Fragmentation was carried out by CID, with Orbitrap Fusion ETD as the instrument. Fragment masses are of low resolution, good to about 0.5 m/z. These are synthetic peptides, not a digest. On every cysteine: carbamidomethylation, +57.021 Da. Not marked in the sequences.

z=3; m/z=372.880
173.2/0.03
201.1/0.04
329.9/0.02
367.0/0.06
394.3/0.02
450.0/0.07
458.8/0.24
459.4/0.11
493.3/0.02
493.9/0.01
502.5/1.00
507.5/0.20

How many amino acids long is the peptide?
A total of 9 residues.

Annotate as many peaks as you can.
458.8: y7^2; 502.5: y8^2 +S; 201.1: b2 +LS; 173.2: a2; 367.0: precursor-H2O^3

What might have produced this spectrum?
LSEEIEKLR - 99%